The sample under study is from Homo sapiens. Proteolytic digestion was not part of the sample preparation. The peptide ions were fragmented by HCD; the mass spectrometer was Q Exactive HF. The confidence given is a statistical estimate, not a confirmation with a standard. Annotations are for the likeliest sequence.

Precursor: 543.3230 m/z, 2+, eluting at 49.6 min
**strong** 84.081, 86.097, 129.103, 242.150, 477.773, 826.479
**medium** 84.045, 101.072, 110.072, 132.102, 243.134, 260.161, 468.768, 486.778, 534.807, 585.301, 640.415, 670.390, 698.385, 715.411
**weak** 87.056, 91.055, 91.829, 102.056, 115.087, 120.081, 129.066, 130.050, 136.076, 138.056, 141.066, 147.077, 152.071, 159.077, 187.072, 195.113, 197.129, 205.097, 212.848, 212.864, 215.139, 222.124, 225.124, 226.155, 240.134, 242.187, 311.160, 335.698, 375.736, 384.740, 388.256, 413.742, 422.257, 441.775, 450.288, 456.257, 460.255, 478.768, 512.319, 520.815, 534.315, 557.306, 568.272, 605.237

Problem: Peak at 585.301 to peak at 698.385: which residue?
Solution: The observed gap, 113.084, agrees with the residue mass of leucine or isoleucine (L/I), 113.084.

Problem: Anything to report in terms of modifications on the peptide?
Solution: No modification to report.

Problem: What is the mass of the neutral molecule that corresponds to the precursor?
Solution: The expression (m/z − 1.00728) × 2 evaluates to 1084.631 Da.

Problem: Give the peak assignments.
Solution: 132.10 -> y(1)+, 260.16 -> y(2)+, 388.26 -> y(3)+, 450.29 -> y(7)++, 187.07 -> b(2)+, 456.26 -> b(4)+, 585.30 -> b(5)+, 698.39 -> b(6)+, 826.48 -> b(7)+, 413.74 -> b(7)++, 477.77 -> b(8)++, 242.15 -> y(2)-H2O+, 243.13 -> y(2)-NH3+, 384.74 -> y(6)-H2O++, 441.78 -> y(7)-NH3++, 568.27 -> b(5)-NH3+, 468.77 -> b(8)-H2O++, 159.08 -> a(2)+, 557.31 -> a(5)+, 670.39 -> a(6)+, 534.32 -> precursor-H2O++, 534.81 -> precursor-NH3++, 242.19 -> int(LK), 512.32 -> int(IREL), 84.05 -> Imm-E-H2O, 84.08 -> Imm-K-NH3, 86.10 -> Imm-L/I, 101.07 -> Imm-Q, 102.06 -> Imm-E

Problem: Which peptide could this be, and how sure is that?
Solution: GEIRELKQL
Estimated probability: 99%

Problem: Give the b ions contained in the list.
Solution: b2, b4, b5, b6, b7 and b8.

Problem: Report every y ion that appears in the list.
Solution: y1, y2, y3 and y7.